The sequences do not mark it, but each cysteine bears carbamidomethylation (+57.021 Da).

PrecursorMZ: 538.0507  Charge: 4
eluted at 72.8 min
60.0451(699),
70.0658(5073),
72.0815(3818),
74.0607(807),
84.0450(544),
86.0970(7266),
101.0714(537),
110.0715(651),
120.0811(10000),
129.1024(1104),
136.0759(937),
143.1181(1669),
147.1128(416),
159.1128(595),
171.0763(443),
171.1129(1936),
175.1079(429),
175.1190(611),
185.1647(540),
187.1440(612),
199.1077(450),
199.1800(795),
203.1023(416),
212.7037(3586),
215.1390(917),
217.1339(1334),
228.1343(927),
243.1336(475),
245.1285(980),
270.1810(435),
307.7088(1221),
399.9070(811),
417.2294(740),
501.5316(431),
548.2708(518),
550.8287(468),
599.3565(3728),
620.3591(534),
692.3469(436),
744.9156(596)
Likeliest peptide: FPTTTIGSFPQTKEIRVAR (0.90)
PTMs: none
Cleavages seen: 7 of 18
From protein: 5-methyltetrahydropteroyltriglutamate--homocysteine S-methyltransferase (CNAG_01890, J9VXF1)
Position in protein: 434-452
Protein's organism: Cryptococcus neoformans
Observed mass: 2148.174 Da
Peak annotations:
- 60.0451: imm(S)
- 70.0658: imm(P)
- 72.0815: imm(V)
- 74.0607: imm(T)
- 84.0450: imm(E-H2O)
- 86.0970: imm(L/I)
- 101.0714: imm(Q)
- 120.0811: imm(F)
- 143.1181: internal-IG-CO
- 171.1129: internal-IG
- 175.1079: internal-TT-CO
- 175.1190: y1+
- 187.1440: internal-TI-CO
- 199.1077: internal-PT
- 203.1023: internal-TT
- 215.1390: internal-TI
- 217.1339: a2+
- 243.1336: internal-EI
- 245.1285: b2+
- 307.7088: y5++
- 399.9070: y10+++
- 548.2708: b5+
- 550.8287: y9++
- 599.3565: y10++
- 744.9156: y13++

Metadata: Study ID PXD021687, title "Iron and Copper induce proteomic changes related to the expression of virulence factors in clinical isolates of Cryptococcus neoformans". Sample: Cryptococcus neoformans VNI. Sample conditions: strain: clinical isolate 2807 (VNI); material: cytoplasmic protein extract of yeast cells; medium: minimal medium. Proteolysis: trypsin. Recorded on Q Exactive HF.